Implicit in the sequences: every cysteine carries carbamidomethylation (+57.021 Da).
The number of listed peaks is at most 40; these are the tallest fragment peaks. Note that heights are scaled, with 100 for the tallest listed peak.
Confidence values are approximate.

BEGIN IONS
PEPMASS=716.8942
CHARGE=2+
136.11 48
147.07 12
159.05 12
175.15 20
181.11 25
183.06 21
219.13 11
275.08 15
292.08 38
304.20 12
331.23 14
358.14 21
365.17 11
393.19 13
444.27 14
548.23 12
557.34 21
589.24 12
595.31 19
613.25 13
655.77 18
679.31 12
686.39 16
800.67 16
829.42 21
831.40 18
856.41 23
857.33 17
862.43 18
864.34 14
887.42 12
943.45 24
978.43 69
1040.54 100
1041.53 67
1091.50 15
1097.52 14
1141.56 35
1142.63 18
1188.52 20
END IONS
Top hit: YQTPSGLELLVGR (99%)
Modifications: none
Explained intensity: 47%
Bonds covered: 9 of 12
Species: Trichodesmium erythraeum
Order taken from the database: Y1-Q2, G6-L7, V11-G12
Marked peaks: 175.15 = y1 | 275.08 = b2-NH3 | 292.08 = b2 | 331.23 = y3 | 365.17 = a3 | 393.19 = b3 | 444.27 = y4 | 557.34 = y5 | 686.39 = y6 | 856.41 = y8 | 943.45 = y9 | 1040.54 = y10 | 1041.53 = y10 M+1 | 1141.56 = y11 | 1142.63 = y11 M+1

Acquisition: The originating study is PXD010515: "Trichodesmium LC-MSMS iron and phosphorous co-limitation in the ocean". The analysed material came from Trichodesmium erythraeum IMS101. Sample details: strain: IMS101. Protein cleavage by trypsin. Spectrometer: Orbitrap Fusion. MS2 resolution: low (0.5 m/z tolerance).